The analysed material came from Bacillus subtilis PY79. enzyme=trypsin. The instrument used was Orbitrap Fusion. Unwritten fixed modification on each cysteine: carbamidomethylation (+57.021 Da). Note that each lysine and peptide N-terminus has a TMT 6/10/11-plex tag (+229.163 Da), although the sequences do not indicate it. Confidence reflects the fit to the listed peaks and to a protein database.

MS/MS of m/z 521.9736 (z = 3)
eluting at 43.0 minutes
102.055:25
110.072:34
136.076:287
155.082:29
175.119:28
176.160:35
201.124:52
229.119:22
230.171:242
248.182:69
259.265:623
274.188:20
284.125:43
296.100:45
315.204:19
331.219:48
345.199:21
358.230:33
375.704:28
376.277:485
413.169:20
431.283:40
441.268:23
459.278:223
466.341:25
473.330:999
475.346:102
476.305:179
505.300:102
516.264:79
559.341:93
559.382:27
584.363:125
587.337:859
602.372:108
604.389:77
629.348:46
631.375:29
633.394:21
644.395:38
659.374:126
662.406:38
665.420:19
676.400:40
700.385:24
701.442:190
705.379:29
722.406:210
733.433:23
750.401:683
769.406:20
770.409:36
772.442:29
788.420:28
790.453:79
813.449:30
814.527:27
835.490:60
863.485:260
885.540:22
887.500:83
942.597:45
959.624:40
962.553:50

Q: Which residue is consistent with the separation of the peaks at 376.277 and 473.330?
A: The spacing comes out at 97.053. That corresponds to proline (P), residue mass 97.053.

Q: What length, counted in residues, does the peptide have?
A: 9 residues in total.

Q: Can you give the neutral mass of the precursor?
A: It is 1562.899 Da, since (m/z − 1.00728) × 3 gives that value.

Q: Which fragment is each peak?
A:
- y1+ +K, 376.277
- y2+ +P, 473.330
- y3+ +E, 602.372
- y4+ +V, 701.442
- y5+ +I, 814.527
- b1+ +T, 331.219
- b2+ +Q, 459.278
- b3+ +Q, 587.337
- b4+ +Y, 750.401
- b5+ +I, 863.485
- b6+ +V, 962.553
- y3-H2O+, 584.363
- b2-H2O+, 441.268
- a2+, 431.283
- a3+, 559.341
- a4+, 722.406
- a5+, 835.490
- VE-CO internal, 201.124
- VE internal, 229.119
- imm(E), 102.055
- imm(Y), 136.076
- cleaved tag, 230.171

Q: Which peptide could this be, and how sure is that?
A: TQQYIVEPK
Certainty: 90%
Other possibilities: n/a

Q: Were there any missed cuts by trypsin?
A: Zero missed sites.

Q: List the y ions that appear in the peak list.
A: y1, y2, y3, y4 and y5.

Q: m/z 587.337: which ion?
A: Assignment for m/z 587.337: b3+, i.e. the first 3 residues (TQQ), charge 1+.

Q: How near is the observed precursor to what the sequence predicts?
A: Since the calculated m/z is 521.9764, the error works out to -5.4 ppm.